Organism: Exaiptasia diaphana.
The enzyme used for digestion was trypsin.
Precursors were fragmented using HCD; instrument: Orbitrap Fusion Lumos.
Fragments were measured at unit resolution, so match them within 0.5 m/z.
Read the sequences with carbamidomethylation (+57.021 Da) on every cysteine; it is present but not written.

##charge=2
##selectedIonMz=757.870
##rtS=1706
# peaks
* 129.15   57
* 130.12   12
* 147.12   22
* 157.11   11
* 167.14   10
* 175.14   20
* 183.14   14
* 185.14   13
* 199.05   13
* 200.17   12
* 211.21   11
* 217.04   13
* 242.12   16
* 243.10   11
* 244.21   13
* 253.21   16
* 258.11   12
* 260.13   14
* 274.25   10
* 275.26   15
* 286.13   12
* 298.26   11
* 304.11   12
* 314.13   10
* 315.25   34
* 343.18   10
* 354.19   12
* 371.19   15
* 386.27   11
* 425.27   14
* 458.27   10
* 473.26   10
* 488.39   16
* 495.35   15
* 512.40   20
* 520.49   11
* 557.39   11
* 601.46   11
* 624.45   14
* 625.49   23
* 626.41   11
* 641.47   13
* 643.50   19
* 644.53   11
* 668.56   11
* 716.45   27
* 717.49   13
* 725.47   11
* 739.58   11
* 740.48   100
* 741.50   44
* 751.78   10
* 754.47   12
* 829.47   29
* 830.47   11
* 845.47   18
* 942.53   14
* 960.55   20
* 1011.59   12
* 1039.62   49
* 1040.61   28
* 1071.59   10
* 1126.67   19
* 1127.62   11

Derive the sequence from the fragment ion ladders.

The precursor is at m/z 757.870, its charge is 2+, and its neutral mass is 1513.725 Da.

The y series goes from the C-terminus, and its starting value is water plus a proton (19.018):
y1 147.12: +128.10 = K/Q
y3 315.25: +168.13 = perhaps A + P (order unknown)
y4 386.27: +71.02 = A
y5 473.26: +86.99 = S
y6 601.46: +128.20 = K/Q
y7 716.45: +114.99 = D
y8 829.47: +113.02 = L/I
y9 942.53: +113.06 = L/I
y10 1039.62: +97.09 = P
y11 1126.67: +87.05 = S
Step from the final y ion to the whole peptide (MH+): 388.06 = a stretch of undetermined residues

So far the sequence reads <gap 388.06>SPLLD(K/Q)SA<gap 168.13>(K/Q), with masses in place of the unread parts. Each L may be isoleucine.

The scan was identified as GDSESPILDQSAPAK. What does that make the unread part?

Gap 388.06 -> GDSE (388.123)
Gap 168.13 -> PA (168.090)
The whole peptide comes to 1513.726 Da, against 1513.725 measured.

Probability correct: 99%
Marked peaks: 129.15 is y1-H2O, 1039.62 is y10, 315.25 is y3, 829.47 is y8, 1040.61 is y10 iso1, 716.45 is y7, 147.12 is y1, 1126.67 is y11, 242.12 is b3-H2O, 371.19 is b4-H2O, 260.13 is b3, 942.53 is y9, 717.49 is y7 iso1, 601.46 is y6, 520.49 is y10++, 1127.62 is y11 iso1, 386.27 is y4, 830.47 is y8 iso1, 298.26 is y3-NH3, 458.27 is b5-H2O, 473.26 is y5